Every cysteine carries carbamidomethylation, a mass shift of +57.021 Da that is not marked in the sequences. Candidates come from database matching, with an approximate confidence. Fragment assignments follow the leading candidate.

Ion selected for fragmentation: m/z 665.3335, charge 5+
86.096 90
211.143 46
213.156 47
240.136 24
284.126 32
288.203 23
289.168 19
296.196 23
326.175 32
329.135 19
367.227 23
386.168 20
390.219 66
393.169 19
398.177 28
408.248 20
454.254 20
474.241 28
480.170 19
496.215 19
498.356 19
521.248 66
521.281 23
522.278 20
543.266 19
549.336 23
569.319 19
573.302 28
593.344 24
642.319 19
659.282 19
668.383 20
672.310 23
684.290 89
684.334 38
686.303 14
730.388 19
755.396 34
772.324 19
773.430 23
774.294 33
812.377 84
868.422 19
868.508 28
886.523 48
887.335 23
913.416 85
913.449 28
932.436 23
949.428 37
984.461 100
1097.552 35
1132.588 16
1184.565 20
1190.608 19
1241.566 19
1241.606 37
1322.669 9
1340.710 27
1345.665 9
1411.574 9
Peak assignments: 289.168 is y2 +NR, 390.219 is y3 +T, 521.248 is y4 +M, 812.377 is y6 +QY, 913.416 is y7 +T, 984.461 is y8 +A, 1097.552 is y9 +I, 1184.565 is y10 +S, 1241.606 is y11 +G, 213.156 is b2 +VL, 773.430 is b7, 886.523 is b8 +L, 398.177 is y6-17^2, 1322.669 is y12-18, 668.383 is b6-18, 868.508 is b8-18, 284.126 is internal-PAD, 326.175 is internal-DPL, 474.241 is internal-LSIC, 86.096 is imm L/I
Possible sequences:
* VLLSICSLLTDCNPADPLVGSIATQYMTNR [90%]
Elemental formula: C142H236N38O47S3 | Calculated mass: 3321.6407 Da | Precursor mass error: -2.9 ppm | Backbone bonds with an ion: 12 of 29 | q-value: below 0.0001 | Observed mass: 3321.631 Da | Residues whose order the peaks leave open: V1-L2, L3-S7, L9-V19, Q25-Y26, N29-R30

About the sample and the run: The material is from Homo sapiens. Recorded for this sample: material: induced pluripotent stem cells; strain: 32R1-P32. The enzyme used for digestion was trypsin. The instrument used was TripleTOF 5600.